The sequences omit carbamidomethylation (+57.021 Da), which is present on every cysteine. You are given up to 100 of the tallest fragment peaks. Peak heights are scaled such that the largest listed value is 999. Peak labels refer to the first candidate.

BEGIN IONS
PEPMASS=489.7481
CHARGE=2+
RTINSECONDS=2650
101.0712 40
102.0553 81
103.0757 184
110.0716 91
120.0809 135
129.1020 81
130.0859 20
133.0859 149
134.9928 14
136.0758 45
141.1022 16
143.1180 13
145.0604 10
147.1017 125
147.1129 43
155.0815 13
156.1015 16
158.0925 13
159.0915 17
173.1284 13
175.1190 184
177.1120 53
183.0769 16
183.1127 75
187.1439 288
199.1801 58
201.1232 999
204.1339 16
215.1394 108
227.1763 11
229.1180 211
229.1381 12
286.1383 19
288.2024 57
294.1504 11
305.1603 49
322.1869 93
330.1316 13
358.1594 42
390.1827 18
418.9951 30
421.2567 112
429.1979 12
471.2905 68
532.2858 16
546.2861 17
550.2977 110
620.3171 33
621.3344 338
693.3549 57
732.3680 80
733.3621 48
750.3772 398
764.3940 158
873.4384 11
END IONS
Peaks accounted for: y(1) +R = 175.1190, y(2) +F = 322.1869, y(3) +V = 421.2567, y(4) +E = 550.2977, y(5) +A = 621.3344, y(6) +E = 750.3772, b(2) +DL = 229.1180, b(3) +E = 358.1594, b(4) +A = 429.1979, y(1)-NH3 = 158.0925, y(2)-NH3 = 305.1603, y(4)-H2O = 532.2858, y(6)-H2O = 732.3680, a(2) = 201.1232, int EAE = 330.1316, imm E = 102.0553, imm F = 120.0809
Sequence: DLEAEVFR (high, 99%)
Modifications: none
Formula: C43H67N11O15
Calculated monoisotopic mass: 977.4818 Da
Mass error: -0.2 ppm
Explained intensity: 58%
Bond coverage: 6 of 7
Source protein: Neurabin-1 (Ppp1r9a, H3BJD6)
Position in protein: 813-820
Taxon: Mus musculus

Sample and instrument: The sample was obtained from Mus musculus. The sample: material: brain lysate; extract: RNA pulldown eluate (biotin elution). Cleaved with trypsin. Data acquired on Q Exactive HF.